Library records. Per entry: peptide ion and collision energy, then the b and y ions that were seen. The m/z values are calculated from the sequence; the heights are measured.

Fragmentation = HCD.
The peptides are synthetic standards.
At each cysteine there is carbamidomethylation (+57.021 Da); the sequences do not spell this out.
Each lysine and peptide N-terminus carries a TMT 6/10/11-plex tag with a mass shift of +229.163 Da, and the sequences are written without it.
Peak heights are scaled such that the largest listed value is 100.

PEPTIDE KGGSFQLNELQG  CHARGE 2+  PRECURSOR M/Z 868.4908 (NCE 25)
204.10 / 6 (y(2))
317.18 / 4 (y(3))
532.32 / 3 (b(6) 2+)
560.27 / 2 (y(5))
587.43 / 3 (b(1))
588.86 / 8 (b(7) 2+)
645.88 / 13 (b(8) 2+)
710.40 / 74 (b(9) 2+)
766.95 / 100 (b(10) 2+)
830.97 / 100 (b(11) 2+)
935.57 / 2 (b(5))
1063.63 / 4 (b(6))
1176.71 / 4 (b(7))
1290.76 / 2 (b(8))
1419.80 / 3 (b(9))
1532.88 / 2 (b(10))

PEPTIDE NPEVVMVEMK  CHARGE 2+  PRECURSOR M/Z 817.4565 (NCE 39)
344.21 / 85 (b(1))
376.28 / 100 (y(1))
441.27 / 4 (b(2))
507.32 / 27 (y(2))
570.31 / 39 (b(3))
636.36 / 26 (y(3))
669.38 / 33 (b(4))
735.43 / 18 (y(4))
768.45 / 31 (b(5))
866.47 / 28 (y(5))
899.49 / 15 (b(6))
965.54 / 17 (y(6))
998.55 / 8 (b(7))
1064.60 / 6 (y(7))
1127.60 / 5 (b(8))
1193.65 / 4 (y(8))
1290.70 / 15 (y(9))

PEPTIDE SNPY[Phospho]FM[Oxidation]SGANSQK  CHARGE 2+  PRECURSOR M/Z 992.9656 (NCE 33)
317.20 / 21 (b(1))
376.28 / 19 (y(1))
431.25 / 100 (b(2))
504.33 / 9 (y(2))
528.30 / 3 (b(3))
591.37 / 10 (y(3))
705.41 / 9 (y(4))
771.33 / 7 (b(4))
776.45 / 5 (y(5))
777.85 / 4 (y(11) 2+)
833.47 / 12 (y(6))
834.87 / 1 (y(12) 2+)
918.40 / 5 (b(5))
920.50 / 15 (y(7))
1065.43 / 1 (b(6))
1067.54 / 2 (y(8))
1152.46 / 1 (b(7))
1214.60 / 3 (y(9))
1280.52 / 1 (b(9))
1394.56 / 2 (b(10))
1554.69 / 14 (y(11))
1609.66 / 2 (b(12))
1668.73 / 2 (y(12))

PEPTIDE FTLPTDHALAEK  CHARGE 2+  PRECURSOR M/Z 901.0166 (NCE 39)
376.28 / 45 (y(1))
377.24 / 47 (b(1))
449.27 / 3 (y(6) 2+)
478.29 / 100 (b(2))
505.32 / 26 (y(2))
506.78 / 1 (y(7) 2+)
521.28 / 9 (b(7) 2+)
556.80 / 6 (b(8) 2+)
557.31 / 3 (y(8) 2+)
576.36 / 42 (y(3))
591.37 / 63 (b(3))
605.84 / 11 (y(9) 2+)
613.34 / 3 (b(9) 2+)
648.86 / 1 (b(10) 2+)
662.38 / 2 (y(10) 2+)
688.42 / 2 (b(4))
689.44 / 36 (y(4))
713.38 / 1 (b(11) 2+)
760.48 / 29 (y(5))
789.47 / 3 (b(5))
897.54 / 47 (y(6))
904.50 / 45 (b(6))
1012.56 / 7 (y(7))
1041.56 / 13 (b(7))
1112.59 / 11 (b(8))
1113.61 / 9 (y(8))
1210.66 / 42 (y(9))
1225.68 / 6 (b(9))
1296.71 / 3 (b(10))
1323.75 / 5 (y(10))
1424.79 / 5 (y(11))
1425.76 / 4 (b(11))

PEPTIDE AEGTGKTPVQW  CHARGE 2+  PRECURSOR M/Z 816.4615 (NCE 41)
205.10 / 10 (y(1))
301.21 / 82 (b(1))
333.16 / 16 (y(2))
430.25 / 86 (b(2))
487.27 / 34 (b(3))
501.80 / 69 (b(6) 2+)
529.28 / 14 (y(4))
552.33 / 100 (b(7) 2+)
588.32 / 39 (b(4))
600.85 / 12 (b(8) 2+)
630.32 / 3 (y(5))
645.34 / 32 (b(5))
650.39 / 56 (b(9) 2+)
714.42 / 22 (b(10) 2+)
987.58 / 3 (y(6))
1002.60 / 22 (b(6))
1044.60 / 11 (y(7))
1103.65 / 8 (b(7))
1145.65 / 10 (y(8))
1200.70 / 3 (b(8))
1202.67 / 4 (y(9))
1299.77 / 3 (b(9))
1331.72 / 4 (y(10))

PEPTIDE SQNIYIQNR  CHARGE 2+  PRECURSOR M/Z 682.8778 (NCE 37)
175.12 / 37 (y(1))
289.16 / 9 (y(2))
317.20 / 20 (b(1))
417.22 / 10 (y(3))
445.26 / 19 (b(2))
530.30 / 9 (y(4))
559.30 / 76 (b(3))
672.39 / 95 (b(4))
693.37 / 29 (y(5))
806.45 / 17 (y(6))
835.45 / 100 (b(5))
920.49 / 28 (y(7))
948.54 / 37 (b(6))
1048.55 / 21 (y(8))
1076.59 / 15 (b(7))
1190.64 / 24 (b(8))

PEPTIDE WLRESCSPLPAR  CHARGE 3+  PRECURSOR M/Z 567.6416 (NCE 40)
175.12 / 100 (y(1))
246.16 / 6 (y(2))
343.21 / 46 (y(3))
407.74 / 4 (b(4) 2+)
416.25 / 23 (b(1))
451.26 / 6 (b(5) 2+)
456.29 / 9 (y(4))
529.33 / 18 (b(2))
531.27 / 13 (b(6) 2+)
553.35 / 48 (y(5))
574.79 / 40 (b(7) 2+)
623.32 / 20 (b(8) 2+)
640.38 / 25 (y(6))
643.34 / 3 (y(11) 2+)
679.86 / 27 (b(9) 2+)
685.43 / 3 (b(3))
800.41 / 9 (y(7))
814.48 / 4 (b(4))
887.44 / 17 (y(8))
1016.48 / 17 (y(9))
1148.57 / 6 (b(7))
1172.58 / 3 (y(10))

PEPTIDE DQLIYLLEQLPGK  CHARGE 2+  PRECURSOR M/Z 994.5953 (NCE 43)
345.20 / 39 (b(1))
376.28 / 22 (y(1))
433.30 / 7 (y(2))
473.26 / 65 (b(2))
530.35 / 100 (y(3))
586.34 / 65 (b(3))
643.43 / 12 (y(4))
699.42 / 50 (b(4))
771.49 / 3 (y(5))
862.49 / 34 (b(5))
900.54 / 3 (y(6))
975.57 / 16 (b(6))
1013.62 / 2 (y(7))
1088.66 / 5 (b(7))
1126.70 / 1 (y(8))
1217.70 / 4 (b(8))
1345.76 / 1 (b(9))